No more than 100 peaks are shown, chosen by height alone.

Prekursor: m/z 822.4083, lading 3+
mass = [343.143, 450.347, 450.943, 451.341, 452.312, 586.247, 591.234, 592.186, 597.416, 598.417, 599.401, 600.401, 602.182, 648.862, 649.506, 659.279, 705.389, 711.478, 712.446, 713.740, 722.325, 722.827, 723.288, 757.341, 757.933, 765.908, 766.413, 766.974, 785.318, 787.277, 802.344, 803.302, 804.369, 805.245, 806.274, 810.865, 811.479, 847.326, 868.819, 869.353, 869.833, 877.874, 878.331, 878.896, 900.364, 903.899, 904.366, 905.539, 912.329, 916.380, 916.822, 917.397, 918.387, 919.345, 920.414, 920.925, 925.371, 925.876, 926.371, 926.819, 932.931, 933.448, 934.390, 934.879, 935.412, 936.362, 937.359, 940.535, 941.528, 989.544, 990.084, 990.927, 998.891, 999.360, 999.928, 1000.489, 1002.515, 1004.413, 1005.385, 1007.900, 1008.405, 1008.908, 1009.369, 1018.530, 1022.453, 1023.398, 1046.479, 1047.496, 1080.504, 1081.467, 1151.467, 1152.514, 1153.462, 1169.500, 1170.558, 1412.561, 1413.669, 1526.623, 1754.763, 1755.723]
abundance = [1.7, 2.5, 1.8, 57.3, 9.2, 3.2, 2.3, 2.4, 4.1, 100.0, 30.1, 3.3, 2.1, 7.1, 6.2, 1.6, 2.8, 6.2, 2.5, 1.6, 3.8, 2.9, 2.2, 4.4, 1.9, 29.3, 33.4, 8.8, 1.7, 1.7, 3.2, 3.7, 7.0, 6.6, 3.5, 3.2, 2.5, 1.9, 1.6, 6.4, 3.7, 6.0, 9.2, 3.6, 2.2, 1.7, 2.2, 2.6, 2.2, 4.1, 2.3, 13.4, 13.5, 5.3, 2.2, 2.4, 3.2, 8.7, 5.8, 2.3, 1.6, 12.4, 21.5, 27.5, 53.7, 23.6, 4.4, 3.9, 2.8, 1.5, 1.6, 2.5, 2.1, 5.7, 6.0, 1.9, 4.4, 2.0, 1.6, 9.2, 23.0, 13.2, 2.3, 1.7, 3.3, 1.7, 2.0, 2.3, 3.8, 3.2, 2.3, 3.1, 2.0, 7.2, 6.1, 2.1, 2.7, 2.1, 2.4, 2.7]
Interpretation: VDTDGNGYISFNELNDLFK[TMTpro] (confidence 0.75)
Precursor neutral mass: 2464.203 Da
Fragment annotation: 648.862 y8 2+; 659.279 b7; 711.478 y3; 765.908 y10 2+; 766.413 y10 2+ iso1; 917.397 b9-H2O; 918.387 b9-NH3; 935.412 b9; 940.535 y5; 941.528 y5 iso1; 989.544 y14 2+; 1004.413 b10-H2O; 1005.385 b10-NH3; 1022.453 b10; 1151.467 b11-H2O; 1152.514 b11-NH3; 1169.500 b11; 1412.561 b13; 1754.763 b16

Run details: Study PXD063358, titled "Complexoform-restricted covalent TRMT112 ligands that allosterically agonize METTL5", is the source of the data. Species: Homo sapiens. The sample: strain: Ramos; material: cells; extract: streptavidin enrichment of probe-labelled proteins (protein-directed ABPP); method: TMT multiplex, MS3, Orbitrap; multiplexed conditions: DMSO or competitors FWG-1A, FWG-1B, FWG-2A, FWG-2B (50 µM, 3 h) followed by alkyne probes FWG-3A, FWG-3B, FWG-4A, FWG-4B (10 µM, 1 h); fraction: 07. The protein sample was treated with trypsin for digestion. Note that fragmentation was by CID.